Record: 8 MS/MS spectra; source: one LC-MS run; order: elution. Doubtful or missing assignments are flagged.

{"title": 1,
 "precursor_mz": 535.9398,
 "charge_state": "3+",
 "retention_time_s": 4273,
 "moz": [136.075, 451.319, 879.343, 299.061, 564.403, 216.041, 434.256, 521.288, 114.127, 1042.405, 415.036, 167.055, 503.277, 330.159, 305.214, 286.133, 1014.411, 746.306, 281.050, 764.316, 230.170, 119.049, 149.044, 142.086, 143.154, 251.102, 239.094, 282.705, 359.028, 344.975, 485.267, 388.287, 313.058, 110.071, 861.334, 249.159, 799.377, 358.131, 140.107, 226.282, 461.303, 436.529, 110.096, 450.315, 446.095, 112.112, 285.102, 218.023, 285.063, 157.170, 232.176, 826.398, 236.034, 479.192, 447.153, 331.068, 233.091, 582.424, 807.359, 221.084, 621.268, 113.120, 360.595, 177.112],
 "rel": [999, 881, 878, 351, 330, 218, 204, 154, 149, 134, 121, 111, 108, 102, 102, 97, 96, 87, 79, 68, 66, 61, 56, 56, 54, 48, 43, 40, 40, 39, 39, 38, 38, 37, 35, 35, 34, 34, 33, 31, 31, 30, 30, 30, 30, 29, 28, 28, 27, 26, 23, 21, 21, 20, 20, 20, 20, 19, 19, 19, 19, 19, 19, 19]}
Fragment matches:
451.319,y1
564.403,y2
282.705,y2++
434.256,b1
521.288,b2
764.316,b3
879.343,b4
1042.405,b5
746.306,b3-H2O
861.334,b4-H2O
1014.411,a5
503.277,parent-H3PO4+++
313.058,internal SY[+79.9663]-H2O
331.068,internal SY[+79.9663]
446.095,internal SY[+79.9663]D
136.075,imm. Y
216.041,imm. Y(ph)
305.214,cleaved tag
Matches:
* [+304.2071]-ESY[+79.9663]DYLK[+304.2071] - 99%

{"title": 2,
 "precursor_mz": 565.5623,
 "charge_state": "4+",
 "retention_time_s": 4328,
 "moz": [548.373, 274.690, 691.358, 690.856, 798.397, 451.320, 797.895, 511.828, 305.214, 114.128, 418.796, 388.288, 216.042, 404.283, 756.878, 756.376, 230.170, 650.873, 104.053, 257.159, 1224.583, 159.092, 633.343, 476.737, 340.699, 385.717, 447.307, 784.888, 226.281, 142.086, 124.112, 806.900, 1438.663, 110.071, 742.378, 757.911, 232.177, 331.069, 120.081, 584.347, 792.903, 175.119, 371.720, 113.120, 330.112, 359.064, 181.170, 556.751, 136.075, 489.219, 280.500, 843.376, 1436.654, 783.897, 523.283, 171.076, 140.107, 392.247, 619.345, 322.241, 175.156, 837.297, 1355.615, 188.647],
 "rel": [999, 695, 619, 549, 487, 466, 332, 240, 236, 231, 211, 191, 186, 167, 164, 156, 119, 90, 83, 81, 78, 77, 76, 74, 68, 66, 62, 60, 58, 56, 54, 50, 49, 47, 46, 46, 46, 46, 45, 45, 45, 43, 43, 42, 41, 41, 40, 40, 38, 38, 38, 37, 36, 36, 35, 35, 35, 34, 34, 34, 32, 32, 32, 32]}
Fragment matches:
451.320,y1
548.373,y2
274.690,y2++
404.283,b1
418.796,b2++
447.307,b3++
511.828,b4++
633.343,b5++
690.856,b6++
756.376,b7++
806.900,b8++
797.895,b8-H2O++
331.069,internal Y[+79.9663]D-CO
359.064,internal Y[+79.9663]D
104.053,imm. M
136.075,imm. Y
216.042,imm. Y(ph)
305.214,cleaved tag
691.358,b6++ iso1
756.878,b7++ iso1
798.397,b8-H2O++ iso1
Matches:
* [+304.2071]-VK[+304.2071]GEY[+79.9663]DMTVPK[+304.2071] - 99%

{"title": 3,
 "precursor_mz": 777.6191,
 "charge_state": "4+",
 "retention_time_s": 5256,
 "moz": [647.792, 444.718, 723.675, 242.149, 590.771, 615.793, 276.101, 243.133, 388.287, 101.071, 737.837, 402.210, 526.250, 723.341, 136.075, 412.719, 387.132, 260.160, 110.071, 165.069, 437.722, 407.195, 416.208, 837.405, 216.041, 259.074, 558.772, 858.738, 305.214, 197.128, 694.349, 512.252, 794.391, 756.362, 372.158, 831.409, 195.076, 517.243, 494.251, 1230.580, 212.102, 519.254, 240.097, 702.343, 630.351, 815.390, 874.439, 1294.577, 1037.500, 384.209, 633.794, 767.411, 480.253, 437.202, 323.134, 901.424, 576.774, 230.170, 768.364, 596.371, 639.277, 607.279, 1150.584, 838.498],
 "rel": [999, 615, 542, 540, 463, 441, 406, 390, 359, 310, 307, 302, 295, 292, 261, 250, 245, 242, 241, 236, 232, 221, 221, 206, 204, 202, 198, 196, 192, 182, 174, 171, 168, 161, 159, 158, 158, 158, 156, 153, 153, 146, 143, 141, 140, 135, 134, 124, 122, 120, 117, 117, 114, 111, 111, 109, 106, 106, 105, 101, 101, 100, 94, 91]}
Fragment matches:
260.160,y2
407.195,y3
694.349,b3
831.409,b4
416.208,b4++
444.718,b5++
526.250,b6++
590.771,b7++
1294.577,b8
647.792,b8++
723.341,b12+++
815.390,b14+++
242.149,y2-H2O
243.133,y2-NH3
630.351,b3-CH4SO
767.411,b4-CH4SO
517.243,b6-H2O++
1230.580,b8-CH4SO
639.277,b8-NH3++
737.837,b10-H3PO4++
838.498,internal K[+304.2071]YLE
874.439,internal PT[+79.9663]YK[+304.2071]
1037.500,internal PT[+79.9663]YK[+304.2071]Y
1150.584,internal PT[+79.9663]YK[+304.2071]YL
101.071,imm. Q
110.071,imm. H
136.075,imm. Y
305.214,cleaved tag
723.675,b12+++ iso1
Matches:
* [+304.2071]-M[+15.9949]QNHGYENPT[+79.9663]YK[+304.2071]YLEQM[+15.9949]QI - 40%
* [+304.2071]-M[+15.9949]QNHGYENPTY[+79.9663]K[+304.2071]YLEQM[+15.9949]QI - 30%
* [+304.2071]-M[+15.9949]QNHGYENPTYK[+304.2071]Y[+79.9663]LEQM[+15.9949]QI - 25%
The fragments leave the site open.

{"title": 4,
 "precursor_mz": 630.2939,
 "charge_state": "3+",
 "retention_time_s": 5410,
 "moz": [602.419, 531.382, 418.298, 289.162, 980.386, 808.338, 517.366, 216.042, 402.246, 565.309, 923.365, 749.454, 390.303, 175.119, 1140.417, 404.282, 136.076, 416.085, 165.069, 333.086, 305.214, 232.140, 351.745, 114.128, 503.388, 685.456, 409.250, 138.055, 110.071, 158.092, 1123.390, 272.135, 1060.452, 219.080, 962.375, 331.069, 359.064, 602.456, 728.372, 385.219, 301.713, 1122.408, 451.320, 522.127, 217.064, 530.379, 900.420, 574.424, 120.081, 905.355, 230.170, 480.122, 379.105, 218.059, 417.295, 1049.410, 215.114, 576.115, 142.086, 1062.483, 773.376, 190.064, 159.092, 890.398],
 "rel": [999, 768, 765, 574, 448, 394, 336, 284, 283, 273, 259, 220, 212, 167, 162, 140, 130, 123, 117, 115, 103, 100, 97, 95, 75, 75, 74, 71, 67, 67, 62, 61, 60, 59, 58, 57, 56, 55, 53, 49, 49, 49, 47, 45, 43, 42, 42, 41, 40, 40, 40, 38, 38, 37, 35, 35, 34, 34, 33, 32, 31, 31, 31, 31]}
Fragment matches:
175.119,y1
232.140,y2
289.162,y3
402.246,y4
565.309,y5
808.338,y6
923.365,y7
980.386,y8
1140.417,y9
418.298,b1
531.382,b2
602.419,b3
749.454,b4
158.092,y1-NH3
215.114,y2-NH3
272.135,y3-NH3
385.219,y4-NH3
905.355,y7-H2O
962.375,y8-H2O
1122.408,y9-H2O
1123.390,y9-NH3
685.456,b4-CH4SO
390.303,a1
503.388,a2
574.424,a3
190.064,internal C[+57.0215]G-CO
218.059,internal C[+57.0215]G
219.080,internal AM[+15.9949]
331.069,internal DY[+79.9663]-CO
333.086,internal C[+57.0215]GD
359.064,internal DY[+79.9663]
416.085,internal GDY[+79.9663]
480.122,internal M[+15.9949]C[+57.0215]GD
522.127,internal DY[+79.9663]Y
576.115,internal C[+57.0215]GDY[+79.9663]
136.076,imm. Y
216.042,imm. Y(ph)
305.214,cleaved tag
Matches:
* [+304.2071]-IIAM[+15.9949]C[+57.0215]GDY[+79.9663]YIGGR - 95%

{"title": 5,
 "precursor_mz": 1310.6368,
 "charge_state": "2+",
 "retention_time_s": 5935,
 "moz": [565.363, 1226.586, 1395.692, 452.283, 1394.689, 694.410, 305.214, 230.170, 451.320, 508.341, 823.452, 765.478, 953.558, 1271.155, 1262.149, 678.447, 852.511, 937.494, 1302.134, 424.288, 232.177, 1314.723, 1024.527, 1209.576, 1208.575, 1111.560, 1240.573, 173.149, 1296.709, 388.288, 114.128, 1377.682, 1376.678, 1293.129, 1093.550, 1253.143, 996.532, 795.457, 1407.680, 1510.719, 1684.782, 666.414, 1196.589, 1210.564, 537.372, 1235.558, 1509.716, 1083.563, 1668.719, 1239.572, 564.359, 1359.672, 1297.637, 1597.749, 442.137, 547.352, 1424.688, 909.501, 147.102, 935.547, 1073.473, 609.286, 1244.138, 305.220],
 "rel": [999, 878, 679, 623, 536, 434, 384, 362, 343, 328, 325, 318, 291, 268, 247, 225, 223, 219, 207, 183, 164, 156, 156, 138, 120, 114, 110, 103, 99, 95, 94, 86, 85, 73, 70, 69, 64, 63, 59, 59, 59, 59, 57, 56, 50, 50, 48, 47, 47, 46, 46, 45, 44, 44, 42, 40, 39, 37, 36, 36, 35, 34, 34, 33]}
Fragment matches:
451.320,y1
508.341,y2
678.447,y4
765.478,y5
852.511,y6
953.558,y7
1196.589,y8
1297.637,y9
1394.689,y10
1509.716,y11
452.283,b1
565.363,b2
694.410,b3
823.452,b4
937.494,b5
1024.527,b6
1111.560,b7
1226.586,b8
1424.688,b10
935.547,y7-H2O
1376.678,y10-H2O
547.352,b2-H2O
1093.550,b7-H2O
1208.575,b8-H2O
424.288,a1
537.372,a2
666.414,a3
795.457,a4
909.501,a5
996.532,a6
1083.563,a7
1302.134,parent-NH3++
442.137,internal PTY[+79.9663]
305.214,cleaved tag
1209.576,b8-H2O iso1
1377.682,y10-H2O iso1
1395.692,y10 iso1
1510.719,y11 iso1
Matches:
* [+304.2071]-FLEENSSDPTY[+79.9663]TSSLGGK[+304.2071] - 99%

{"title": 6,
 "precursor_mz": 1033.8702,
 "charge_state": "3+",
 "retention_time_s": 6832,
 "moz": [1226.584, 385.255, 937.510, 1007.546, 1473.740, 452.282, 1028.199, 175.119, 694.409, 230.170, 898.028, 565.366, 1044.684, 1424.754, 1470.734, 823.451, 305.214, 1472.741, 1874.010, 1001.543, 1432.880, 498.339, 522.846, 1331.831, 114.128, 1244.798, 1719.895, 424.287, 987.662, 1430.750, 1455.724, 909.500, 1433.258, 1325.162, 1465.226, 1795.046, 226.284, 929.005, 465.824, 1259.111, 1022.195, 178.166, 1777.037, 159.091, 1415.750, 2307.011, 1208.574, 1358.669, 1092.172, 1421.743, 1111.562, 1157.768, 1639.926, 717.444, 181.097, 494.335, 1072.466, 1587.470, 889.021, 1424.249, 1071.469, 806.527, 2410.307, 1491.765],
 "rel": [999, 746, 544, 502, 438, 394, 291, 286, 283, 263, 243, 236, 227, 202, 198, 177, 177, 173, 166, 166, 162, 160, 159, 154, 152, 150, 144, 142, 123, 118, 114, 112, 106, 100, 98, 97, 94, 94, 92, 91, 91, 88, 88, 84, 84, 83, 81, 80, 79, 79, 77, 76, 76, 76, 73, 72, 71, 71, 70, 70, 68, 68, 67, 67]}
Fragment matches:
175.119,y1
385.255,y3
498.339,y4
465.824,y5++
987.662,y6
494.335,y6++
1044.684,y7
522.846,y7++
1157.768,y8
1244.798,y9
1331.831,y10
1432.880,y11
1874.010,y14
452.282,b1
565.366,b2
694.409,b3
823.451,b4
1111.562,b7
1226.584,b8
1259.111,y20-H2O++
1208.574,b8-H2O
424.287,a1
1028.199,parent-NH3+++
305.214,cleaved tag
Matches:
* [+304.2071]-FLEENSSDPTY[+79.9663]TSSLGGK[+304.2071]IPIR - 90%
* [+304.2071]-FLEENSSDPT[+79.9663]YTSSLGGK[+304.2071]IPIR - 10%
The fragments leave the site open.

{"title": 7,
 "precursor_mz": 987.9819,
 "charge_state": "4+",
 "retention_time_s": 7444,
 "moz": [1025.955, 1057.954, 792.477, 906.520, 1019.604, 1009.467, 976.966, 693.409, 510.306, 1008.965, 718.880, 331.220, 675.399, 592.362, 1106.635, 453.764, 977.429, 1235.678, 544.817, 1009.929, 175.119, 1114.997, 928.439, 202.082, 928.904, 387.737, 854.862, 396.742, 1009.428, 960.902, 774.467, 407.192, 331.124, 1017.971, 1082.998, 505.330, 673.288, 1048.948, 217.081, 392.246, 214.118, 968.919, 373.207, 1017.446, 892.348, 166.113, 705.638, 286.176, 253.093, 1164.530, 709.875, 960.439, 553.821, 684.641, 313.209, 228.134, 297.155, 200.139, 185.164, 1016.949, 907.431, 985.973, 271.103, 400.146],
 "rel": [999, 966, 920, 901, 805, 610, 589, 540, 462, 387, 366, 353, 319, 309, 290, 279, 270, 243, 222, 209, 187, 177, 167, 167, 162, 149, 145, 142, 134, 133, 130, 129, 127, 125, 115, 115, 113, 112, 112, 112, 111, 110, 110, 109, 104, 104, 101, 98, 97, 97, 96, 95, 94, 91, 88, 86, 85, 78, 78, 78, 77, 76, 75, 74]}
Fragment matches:
175.119,y1
331.220,y2
166.113,y2++
854.862,y14++
960.902,y16++
1009.428,y17++
673.288,y17+++
1057.954,y18++
705.638,y18+++
392.246,b1
505.330,b2
592.362,b3
693.409,b4
792.477,b5
906.520,b6
1019.604,b7
1106.635,b8
1235.678,b9
313.209,y2-H2O
928.904,y16-CH4SO++
960.439,y17-H3PO4++
977.429,y17-CH4SO++
1008.965,y18-H3PO4++
1025.955,y18-CH4SO++
1048.948,y18-H2O++
675.399,b4-H2O
774.467,b5-H2O
200.139,internal NL-CO
202.082,internal NS
214.118,internal VN
217.081,internal SE
228.134,internal NL
286.176,internal SVV
331.124,internal SEN
373.207,internal SSVV
407.192,internal PPPD
1009.467,y18-H3PO4++ iso1
1009.929,y17++ iso1
Matches:
* [+304.2071]-SISTVNLSENSSVVIPPPDYLEC[+57.0215]LS[+79.9663]M[+15.9949]GAAADRR - 45%
* [+304.2071]-SISTVNLSENSSVVIPPPDY[+79.9663]LEC[+57.0215]LSM[+15.9949]GAAADRR - 40%
The fragments leave the site open.

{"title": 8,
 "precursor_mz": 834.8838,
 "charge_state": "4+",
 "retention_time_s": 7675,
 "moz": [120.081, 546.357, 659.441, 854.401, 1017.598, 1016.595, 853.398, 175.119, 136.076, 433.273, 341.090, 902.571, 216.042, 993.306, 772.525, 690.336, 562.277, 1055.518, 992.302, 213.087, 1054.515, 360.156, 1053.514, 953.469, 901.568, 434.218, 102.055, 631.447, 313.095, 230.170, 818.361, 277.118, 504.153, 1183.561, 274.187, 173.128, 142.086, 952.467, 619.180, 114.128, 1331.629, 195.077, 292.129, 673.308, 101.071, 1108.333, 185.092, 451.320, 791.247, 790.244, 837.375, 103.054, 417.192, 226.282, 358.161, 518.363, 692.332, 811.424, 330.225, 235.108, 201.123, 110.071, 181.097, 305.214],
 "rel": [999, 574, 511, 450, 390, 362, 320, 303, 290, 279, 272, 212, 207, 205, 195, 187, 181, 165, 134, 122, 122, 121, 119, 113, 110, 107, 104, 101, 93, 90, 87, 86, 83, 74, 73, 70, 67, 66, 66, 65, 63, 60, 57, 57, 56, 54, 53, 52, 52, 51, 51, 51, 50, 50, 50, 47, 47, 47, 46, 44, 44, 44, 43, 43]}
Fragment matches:
175.119,y1
274.187,y2
434.218,y3
562.277,y4
690.336,y5
853.398,y6
952.467,y7
1053.514,y8
433.273,b1
546.357,b2
659.441,b3
772.525,b4
901.568,b5
1016.595,b6
417.192,y3-NH3
673.308,y5-NH3
518.363,a2
631.447,a3
173.128,internal TV-CO
185.092,internal DP-CO
201.123,internal TV
213.087,internal DP
277.118,internal FE
292.129,internal YQ
358.161,internal IED
504.153,internal PYY[+79.9663]
619.180,internal DPYY[+79.9663]
790.244,internal PYY[+79.9663]GND
101.071,imm. Q
102.055,imm. E
120.081,imm. F
136.076,imm. Y
216.042,imm. Y(ph)
305.214,cleaved tag
791.247,internal PYY[+79.9663]GND iso1
1017.598,b6 iso1
1054.515,y8 iso1
Matches:
* [+304.2071]-QLIIEDPYY[+79.9663]GNDSDFETVYQQC[+57.0215]VR - 50%
* [+304.2071]-QLIIEDPY[+79.9663]YGNDSDFETVYQQC[+57.0215]VR - 45%
The fragments leave the site open.

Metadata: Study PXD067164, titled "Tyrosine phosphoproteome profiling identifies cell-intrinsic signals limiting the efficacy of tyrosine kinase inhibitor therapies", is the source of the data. The sample is from Homo sapiens. Tyrosine phosphoproteome profiling of tyrosine kinase-driven non-small cell lung cancer cell lines that are tolerant or sensitive to genotype-matched kinase inhibitors (MET, ALK, EGFR), comparing basal and inhibitor-treated phosphotyrosine signaling. Each run is one TMTpro multiplex combining several cell lines and treatment conditions for one driver kinase. Sample conditions: material: cultured cancer cells; medium: RPMI-1640 with 10% FBS; extract: phosphotyrosine peptide immunoprecipitation then Fe-NTA enrichment. The proteins had been digested by trypsin. Note that the data were acquired on Orbitrap Exploris 480 with HCD fragmentation.